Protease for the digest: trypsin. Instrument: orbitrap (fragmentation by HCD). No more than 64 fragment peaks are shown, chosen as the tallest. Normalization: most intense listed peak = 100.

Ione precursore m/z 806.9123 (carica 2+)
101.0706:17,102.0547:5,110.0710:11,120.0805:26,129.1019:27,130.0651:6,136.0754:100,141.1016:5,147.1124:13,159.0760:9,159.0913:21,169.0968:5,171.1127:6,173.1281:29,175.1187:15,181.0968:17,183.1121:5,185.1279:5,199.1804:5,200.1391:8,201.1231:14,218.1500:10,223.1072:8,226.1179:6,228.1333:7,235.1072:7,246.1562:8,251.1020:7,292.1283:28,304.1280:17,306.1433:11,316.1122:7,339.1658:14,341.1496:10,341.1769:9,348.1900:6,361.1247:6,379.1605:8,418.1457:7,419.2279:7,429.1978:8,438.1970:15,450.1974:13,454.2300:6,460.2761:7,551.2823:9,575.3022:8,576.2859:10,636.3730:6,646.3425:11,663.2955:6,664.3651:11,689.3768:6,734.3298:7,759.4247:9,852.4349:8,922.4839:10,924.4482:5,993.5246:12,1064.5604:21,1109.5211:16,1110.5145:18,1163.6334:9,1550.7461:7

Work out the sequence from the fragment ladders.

For the precursor at m/z 806.9123 in charge state 2+, the neutral mass is 1611.810 Da.

Here is the y series, read from the C-terminus and starting from water plus a proton (19.018):
y1 147.1124: +128.0946 = K
y2 218.1500: +71.0376 = A
y4 460.2761: +242.1261 = a gap that fits E + L/I, or K + N (order open)
y5 575.3022: +115.0261 = D
y6 646.3425: +71.0403 = A
y7 759.4247: +113.0822 = L/I
y8 922.4839: +163.0592 = Y
y9 993.5246: +71.0407 = A
y10 1064.5604: +71.0358 = A
y11 1163.6334: +99.0730 = V
End of the y ladder to MH+: 449.18 = an open gap

The b-ion series, read from the N-terminus, with a start of 1.007 (one proton):
b2 159.0760: +158.0687 = a gap that fits A + S, or G + T (order open)
b4 450.1974: +291.1214 = a gap that fits Q + Y (order open)

These singly charged ions give only part of the sequence: <gap 158.0687><gap 291.1214>VAAYLAD<gap 242.1261>AK. Read L as L or I.

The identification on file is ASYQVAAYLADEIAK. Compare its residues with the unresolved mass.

Gap 158.0687 -> AS (158.069)
Gap 291.1214 -> YQ (291.122)
Gap 242.1261 -> EI (242.127)
Whole peptide: calculated 1611.814 Da, measured 1611.810.

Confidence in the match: 0.99
Ion assignments:
imm. Q	101.0706
imm. E	102.0547
y1-H2O	129.1019
imm. Y	136.0754
y1	147.1124
b2	159.0760
y2-H2O	200.1391
y2-NH3	201.1231
y2	218.1500
b3-H2O	304.1280
int(AAY)	306.1433
int(ADE)	316.1122
int(AYL)	348.1900
int(SYQ)	379.1605
int(AAYL)	419.2279
int(LADE)	429.1978
b4	450.1974
y4	460.2761
y5	575.3022
y6	646.3425
y7	759.4247
y8	922.4839
y9	993.5246
y10	1064.5604
y11	1163.6334